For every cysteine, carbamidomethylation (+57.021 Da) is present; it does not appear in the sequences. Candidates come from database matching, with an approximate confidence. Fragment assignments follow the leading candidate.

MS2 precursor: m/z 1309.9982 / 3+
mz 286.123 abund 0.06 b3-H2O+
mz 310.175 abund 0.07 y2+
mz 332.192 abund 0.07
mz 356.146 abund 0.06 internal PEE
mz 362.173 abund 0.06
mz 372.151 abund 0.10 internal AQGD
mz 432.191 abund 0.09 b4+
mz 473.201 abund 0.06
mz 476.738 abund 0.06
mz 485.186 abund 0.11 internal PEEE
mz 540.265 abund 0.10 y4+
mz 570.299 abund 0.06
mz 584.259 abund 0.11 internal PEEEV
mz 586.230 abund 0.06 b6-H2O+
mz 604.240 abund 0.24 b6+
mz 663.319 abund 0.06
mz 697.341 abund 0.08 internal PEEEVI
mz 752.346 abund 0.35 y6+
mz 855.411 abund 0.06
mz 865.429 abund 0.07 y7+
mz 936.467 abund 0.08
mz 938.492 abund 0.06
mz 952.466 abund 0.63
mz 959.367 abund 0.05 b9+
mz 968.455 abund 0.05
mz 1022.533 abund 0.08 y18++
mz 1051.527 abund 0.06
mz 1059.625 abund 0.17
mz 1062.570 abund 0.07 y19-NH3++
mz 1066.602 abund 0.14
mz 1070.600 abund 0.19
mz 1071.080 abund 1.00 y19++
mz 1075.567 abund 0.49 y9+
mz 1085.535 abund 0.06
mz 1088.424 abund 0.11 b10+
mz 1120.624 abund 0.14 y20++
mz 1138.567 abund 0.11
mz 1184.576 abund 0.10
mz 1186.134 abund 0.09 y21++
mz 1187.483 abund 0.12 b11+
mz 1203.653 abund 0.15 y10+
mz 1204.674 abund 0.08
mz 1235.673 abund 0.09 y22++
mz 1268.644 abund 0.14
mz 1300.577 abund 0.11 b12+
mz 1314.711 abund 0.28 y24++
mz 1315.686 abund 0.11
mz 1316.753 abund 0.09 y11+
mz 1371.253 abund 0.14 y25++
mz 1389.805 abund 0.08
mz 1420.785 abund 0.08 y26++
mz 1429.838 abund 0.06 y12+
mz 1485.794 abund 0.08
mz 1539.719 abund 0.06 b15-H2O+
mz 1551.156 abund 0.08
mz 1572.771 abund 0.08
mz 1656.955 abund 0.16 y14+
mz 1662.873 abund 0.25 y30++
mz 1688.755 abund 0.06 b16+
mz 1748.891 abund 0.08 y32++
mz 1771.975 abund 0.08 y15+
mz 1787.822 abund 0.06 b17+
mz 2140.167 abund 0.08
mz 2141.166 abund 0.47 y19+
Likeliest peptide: MTAQGDPEEEVIGTVMVPGSQN(+0.98)NLLLKPLLPDTEYK
Reliability: 85%
Other candidates: MTAQGDPEEEVIGTVMVPGSQ(+0.98)NNLLLKPLLPDTEYK - 5%; MTAQGDPEEEVIGTVMVPGSQNN(+0.98)LLLKPLLPDTEYK - 5%
Same sequence; the site is what is uncertain.
Mods: deamidation on N22; Chemical formula: C172H279N41O59S2; Monoisotopic mass: 3926.9533 Da; Mass error: +4.9 ppm; From protein: Collagen alpha-1(XIV) chain (COL14A1, Q05707); Protein positions: 770-805; Organism: Homo sapiens; Measured neutral mass: 3926.973 Da; Order taken from the database: M1-Q4, G5-D6, P7-E9, G13-T14, G19-Q21, N23-L24, P28-L29, P31-D32, T33-E34, Y35-K36

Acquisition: Sample: Homo sapiens. Experimental condition: material: lung tissue; clinical group: lung adenocarcinoma tumor; method: nanoLC-MS/MS, Q Exactive Plus, data-dependent, label-free. Fragmentation method: HCD.